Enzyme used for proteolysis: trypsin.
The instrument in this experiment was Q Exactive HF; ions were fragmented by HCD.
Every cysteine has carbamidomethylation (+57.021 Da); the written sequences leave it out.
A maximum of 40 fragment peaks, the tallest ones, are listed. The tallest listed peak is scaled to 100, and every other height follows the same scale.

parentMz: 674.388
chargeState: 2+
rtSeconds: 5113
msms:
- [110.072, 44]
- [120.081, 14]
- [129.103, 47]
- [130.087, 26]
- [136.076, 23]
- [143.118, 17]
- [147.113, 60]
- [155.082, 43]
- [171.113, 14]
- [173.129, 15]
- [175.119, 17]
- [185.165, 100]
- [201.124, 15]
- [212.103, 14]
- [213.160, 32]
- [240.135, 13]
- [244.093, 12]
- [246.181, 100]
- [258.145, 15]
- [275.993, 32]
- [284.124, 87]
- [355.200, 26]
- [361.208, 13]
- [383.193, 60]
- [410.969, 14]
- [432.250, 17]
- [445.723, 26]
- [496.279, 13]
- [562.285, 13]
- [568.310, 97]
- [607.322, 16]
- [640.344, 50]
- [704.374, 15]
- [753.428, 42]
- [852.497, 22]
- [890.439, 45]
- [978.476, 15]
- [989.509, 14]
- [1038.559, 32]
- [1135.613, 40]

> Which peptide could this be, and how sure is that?
VLPGEVIAHADVK (near certain, 99%)

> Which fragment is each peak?
185.165 -> a2, 246.181 -> y2, 568.310 -> y11++, 284.124 -> int(PGE), 147.113 -> y1, 383.193 -> int(PGEV), 640.344 -> y6, 129.103 -> y1-H2O, 110.072 -> Imm-H, 155.082 -> int(PG), 753.428 -> y7, 1135.613 -> y11, 213.160 -> b2, 1038.559 -> y10, 130.087 -> y1-NH3, 852.497 -> y8, 432.250 -> y4, 496.279 -> b5, 361.208 -> y3